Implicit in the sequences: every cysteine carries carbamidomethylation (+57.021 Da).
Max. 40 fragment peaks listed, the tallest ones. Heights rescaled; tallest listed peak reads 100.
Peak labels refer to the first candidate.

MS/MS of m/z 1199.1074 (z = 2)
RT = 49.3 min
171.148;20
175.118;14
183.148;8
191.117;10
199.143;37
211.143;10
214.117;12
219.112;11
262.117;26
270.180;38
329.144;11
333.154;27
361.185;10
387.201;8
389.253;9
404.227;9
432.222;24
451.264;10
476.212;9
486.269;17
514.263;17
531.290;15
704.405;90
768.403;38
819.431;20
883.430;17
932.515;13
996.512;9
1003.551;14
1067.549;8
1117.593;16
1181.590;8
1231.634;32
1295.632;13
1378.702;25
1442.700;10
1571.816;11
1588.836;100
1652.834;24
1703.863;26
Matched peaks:
  175.12 y1 +R
  451.26 y3 +YI
  768.40 y6 +GLM(+15.99)
  883.43 y7 +D
  996.51 y8 +I
  1067.55 y9 +A
  1181.59 y10 +N
  1295.63 y11 +N
  1442.70 y12 +F
  1652.83 y14 +PL
  199.14 b2 +VV
  270.18 b3 +A
  531.29 b5 +FN
  704.41 y6-CH4SO
  819.43 y7-CH4SO
  932.52 y8-CH4SO
  1003.55 y9-CH4SO
  1117.59 y10-CH4SO
  1231.63 y11-CH4SO
  1378.70 y12-CH4SO
  1588.84 y14-CH4SO
  1703.86 y15-CH4SO
  514.26 b5-NH3
  171.15 a2
  329.14 int(NVD)
  333.15 int(AFN)
  361.19 int(FNV)
  432.22 int(VAFN)
  476.21 int(FNVD)
Matches:
1. VVAFNVDPLFNNAIDGLM(+15.99)YIR, probability 99%
PTMs: oxidation on M18
Elemental formula: C110H169N27O31S
Protein match: Phospholipid/glycerol acyltransferase (Fjoh_0833, A5FLQ1)
Residues: 551-571
Taxon: Flavobacterium johnsoniae
Observed mass: 2396.200 Da

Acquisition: Sample origin: Flavobacterium johnsoniae UW101. Sample details: strain: UW101; material: soluble fraction; extract: SDS-PAGE gel bands, trypsin digest. The proteins underwent trypsin digestion. Instrument = Orbitrap Fusion Lumos.